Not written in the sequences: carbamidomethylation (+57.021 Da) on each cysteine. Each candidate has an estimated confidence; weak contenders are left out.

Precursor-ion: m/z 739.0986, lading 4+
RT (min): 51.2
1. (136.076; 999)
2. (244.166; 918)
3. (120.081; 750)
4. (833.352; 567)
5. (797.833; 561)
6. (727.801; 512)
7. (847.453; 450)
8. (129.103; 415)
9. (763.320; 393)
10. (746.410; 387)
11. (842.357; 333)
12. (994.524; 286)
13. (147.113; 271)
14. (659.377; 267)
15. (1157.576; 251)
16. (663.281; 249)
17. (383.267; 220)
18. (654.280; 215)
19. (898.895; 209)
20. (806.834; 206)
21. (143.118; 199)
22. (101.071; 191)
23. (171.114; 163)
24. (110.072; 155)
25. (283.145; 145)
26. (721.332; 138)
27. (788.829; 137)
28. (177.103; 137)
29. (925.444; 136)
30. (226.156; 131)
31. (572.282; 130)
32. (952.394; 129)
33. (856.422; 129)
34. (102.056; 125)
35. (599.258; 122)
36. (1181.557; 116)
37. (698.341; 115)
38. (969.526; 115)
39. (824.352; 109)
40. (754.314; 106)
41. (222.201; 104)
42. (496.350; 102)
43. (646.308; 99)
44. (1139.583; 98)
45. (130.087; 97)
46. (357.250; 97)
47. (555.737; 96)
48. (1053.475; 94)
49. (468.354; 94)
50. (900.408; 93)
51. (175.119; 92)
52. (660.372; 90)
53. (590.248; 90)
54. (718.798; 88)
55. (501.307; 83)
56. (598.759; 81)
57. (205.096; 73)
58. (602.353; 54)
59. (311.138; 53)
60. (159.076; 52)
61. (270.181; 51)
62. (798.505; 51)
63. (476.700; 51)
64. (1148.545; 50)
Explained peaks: 147.113 (y1 +K) | 244.166 (y2 +P) | 357.250 (y3 +L) | 501.307 (y5 +SG) | 602.353 (y6 +T) | 659.377 (y7 +G) | 746.410 (y8 +S) | 847.453 (y9 +T) | 994.524 (y10 +F) | 1157.576 (y11 +Y) | 952.394 (b8) | 476.700 (b8 2+) | 555.737 (b10 2+ +TG) | 599.258 (b11 2+ +S) | 663.281 (b12 2+ +Q) | 727.801 (b13 2+ +E) | 763.320 (b14 2+ +A) | 806.834 (b15 2+ +S) | 842.357 (b16 2+ +A) | 898.895 (b17 2+ +I) | 129.103 (y1-H2O) | 130.087 (y1-NH3) | 226.156 (y2-H2O) | 1139.583 (y11-H2O) | 205.096 (b4-H2O 2+) | 590.248 (b11-H2O 2+) | 654.280 (b12-H2O 2+) | 718.798 (b13-H2O 2+) | 754.314 (b14-H2O 2+) | 797.833 (b15-H2O 2+) | 833.352 (b16-H2O 2+) | 143.118 (internal-GL-CO) | 159.076 (internal-TG) | 171.114 (internal-GL) | 283.145 (internal-YF-CO) | 311.138 (internal-YF) | 101.071 (imm. Q) | 102.056 (imm. E) | 110.072 (imm. H) | 120.081 (imm. F) | 136.076 (imm. Y)
Sequences that fit: {"STTHHCVETGSQEASAIYFTSGTSGLPK": 0.99}
Mods: only the fixed ones | Elemental formula: C125H193N35O46S | Precursor error: +3.2 ppm | Bond coverage: 18 of 27 | Measured neutral mass: 2952.365 Da

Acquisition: Derived from Homo sapiens. Fragmentation | HCD.